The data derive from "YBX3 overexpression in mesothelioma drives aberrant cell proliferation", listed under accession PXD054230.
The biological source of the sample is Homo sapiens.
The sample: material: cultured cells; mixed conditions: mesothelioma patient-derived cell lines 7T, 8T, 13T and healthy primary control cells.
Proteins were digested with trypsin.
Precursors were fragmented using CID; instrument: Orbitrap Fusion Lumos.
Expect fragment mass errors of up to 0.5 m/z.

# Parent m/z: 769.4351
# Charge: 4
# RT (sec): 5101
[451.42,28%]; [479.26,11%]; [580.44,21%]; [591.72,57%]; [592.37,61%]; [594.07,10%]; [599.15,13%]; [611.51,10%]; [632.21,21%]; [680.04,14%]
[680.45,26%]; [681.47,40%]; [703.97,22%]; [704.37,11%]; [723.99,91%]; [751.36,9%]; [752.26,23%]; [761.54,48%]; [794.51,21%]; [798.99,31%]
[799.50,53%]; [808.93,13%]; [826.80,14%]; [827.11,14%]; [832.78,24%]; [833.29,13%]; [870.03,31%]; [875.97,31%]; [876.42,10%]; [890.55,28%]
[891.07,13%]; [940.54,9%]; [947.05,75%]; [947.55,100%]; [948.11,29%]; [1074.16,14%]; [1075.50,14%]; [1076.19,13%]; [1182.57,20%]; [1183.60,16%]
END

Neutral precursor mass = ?
3073.711 Da; that is (m/z − 1.00728) times 4.

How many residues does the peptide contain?
Peptide length = 19 residues.

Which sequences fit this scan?
[TMTpro]-LK[TMTpro]AGDTVIPLYIPQC[Carbamidomethyl]GEC[Carbamidomethyl]K[TMTpro]
Confidence in the match: confident

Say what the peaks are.
y1	451.42
y5++	479.26
y7++	591.72
y2	611.51
b8++	703.97
b10++	808.93
b11++	890.55
b12++	947.55
y7	1182.57
y7 13C	1183.60

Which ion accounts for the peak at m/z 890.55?
That's b11++ at m/z 890.55, in other words the first 11 residues (LKAGDTVIPLY), charge 2+.

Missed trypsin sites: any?
The missed-cleavage count is 1, with no cut after K2.